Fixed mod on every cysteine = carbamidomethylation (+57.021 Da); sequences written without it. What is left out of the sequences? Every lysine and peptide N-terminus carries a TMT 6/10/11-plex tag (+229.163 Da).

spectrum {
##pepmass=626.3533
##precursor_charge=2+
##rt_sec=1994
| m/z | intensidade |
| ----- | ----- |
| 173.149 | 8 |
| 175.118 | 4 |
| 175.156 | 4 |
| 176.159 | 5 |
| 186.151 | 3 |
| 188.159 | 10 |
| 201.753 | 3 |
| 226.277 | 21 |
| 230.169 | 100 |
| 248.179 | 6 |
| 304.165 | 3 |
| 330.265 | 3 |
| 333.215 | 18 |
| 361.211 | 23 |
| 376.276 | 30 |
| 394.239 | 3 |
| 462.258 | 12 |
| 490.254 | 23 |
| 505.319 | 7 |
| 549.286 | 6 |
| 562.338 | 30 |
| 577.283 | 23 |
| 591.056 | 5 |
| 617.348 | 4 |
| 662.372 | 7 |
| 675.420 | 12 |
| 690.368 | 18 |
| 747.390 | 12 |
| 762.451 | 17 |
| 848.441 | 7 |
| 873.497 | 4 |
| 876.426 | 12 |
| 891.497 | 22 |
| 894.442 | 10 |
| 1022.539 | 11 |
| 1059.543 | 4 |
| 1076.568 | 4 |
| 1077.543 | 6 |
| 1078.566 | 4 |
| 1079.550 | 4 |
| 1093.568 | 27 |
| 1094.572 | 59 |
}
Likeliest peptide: MESLGEK
Assignment confidence: 99%
Alternatives: n/a
Chemical formula: C48[13C]8H96N10[15N]2O17S | Calculated mass: 1250.6946 Da | Mass error: -2.1 ppm | Explained intensity: 65% | Cleavages seen: 6 of 6 | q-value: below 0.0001 | Protein: Isoform 3 of Glutaminase kidney isoform, mitochondrial (GLS, O94925-3) | Protein positions: 591-597 | Taxon: Homo sapiens | Precursor neutral mass: 1250.692 Da | Order not fixed by the main ion series: none
Ions assigned:
m/z 230.169: cleaved tag
m/z 333.215: a1
m/z 361.211: b1
m/z 376.276: y1
m/z 462.258: a2
m/z 490.254: b2
m/z 505.319: y2
m/z 549.286: a3
m/z 562.338: y3
m/z 577.283: b3
m/z 617.348: parent-H2O++
m/z 662.372: a4
m/z 675.420: y4
m/z 690.368: b4
m/z 747.390: b5
m/z 762.451: y5
m/z 848.441: a6
m/z 873.497: y6-H2O
m/z 876.426: b6
m/z 891.497: y6

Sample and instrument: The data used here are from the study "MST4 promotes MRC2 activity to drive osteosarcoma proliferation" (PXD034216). Sample organism: Homo sapiens. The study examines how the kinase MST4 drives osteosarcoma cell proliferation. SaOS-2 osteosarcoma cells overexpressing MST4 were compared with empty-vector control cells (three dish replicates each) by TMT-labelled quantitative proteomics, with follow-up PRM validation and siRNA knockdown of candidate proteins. Sample conditions: strain: SaOS-2; material: osteosarcoma cells; tmt mix: MST4 overexpression and empty vector control, three replicates each. The protease used was trypsin. MS2 spectra: HCD, acquired on Orbitrap Fusion.